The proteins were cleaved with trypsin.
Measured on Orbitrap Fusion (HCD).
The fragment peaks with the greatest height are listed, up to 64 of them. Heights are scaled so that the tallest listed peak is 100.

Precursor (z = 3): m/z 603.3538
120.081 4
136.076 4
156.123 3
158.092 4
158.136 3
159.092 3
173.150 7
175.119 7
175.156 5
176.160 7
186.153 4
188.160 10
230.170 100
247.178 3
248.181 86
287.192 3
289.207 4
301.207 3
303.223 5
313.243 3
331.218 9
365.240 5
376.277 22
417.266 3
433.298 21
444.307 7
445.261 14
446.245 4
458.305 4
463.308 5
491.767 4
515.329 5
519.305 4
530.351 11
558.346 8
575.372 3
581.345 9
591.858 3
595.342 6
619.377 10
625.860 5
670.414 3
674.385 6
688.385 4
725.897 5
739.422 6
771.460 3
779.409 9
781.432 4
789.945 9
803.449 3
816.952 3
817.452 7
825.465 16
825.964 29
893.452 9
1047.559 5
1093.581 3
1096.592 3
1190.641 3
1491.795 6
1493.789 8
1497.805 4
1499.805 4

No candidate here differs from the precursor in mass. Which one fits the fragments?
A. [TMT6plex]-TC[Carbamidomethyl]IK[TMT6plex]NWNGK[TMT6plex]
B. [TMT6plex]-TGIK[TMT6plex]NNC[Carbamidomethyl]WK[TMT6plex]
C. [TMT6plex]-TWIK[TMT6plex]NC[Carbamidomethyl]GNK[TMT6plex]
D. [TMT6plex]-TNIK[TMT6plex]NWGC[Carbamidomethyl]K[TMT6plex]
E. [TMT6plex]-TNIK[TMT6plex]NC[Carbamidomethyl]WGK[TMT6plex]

Candidate E: [TMT6plex]-TNIK[TMT6plex]NC[Carbamidomethyl]WGK[TMT6plex]. The counts of b and y ions that match are 5 for A, 3 for B, 3 for C, 10 for D and 14 for E.

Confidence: firm, 99%
Fragment matches: imm(W) 159.092, cleaved tag 230.170, a1 303.223, b1 331.218, y1 376.277, a2 417.266, y2 433.298, b2 445.261, b4 2+ 458.305, b5 2+ 515.329, a3 530.351, b3 558.346, b6 2+ 595.342, y3 619.377, y6 2+ 625.860, b7 2+ 688.385, y8 2+ 739.422, y4 779.409, y5 893.452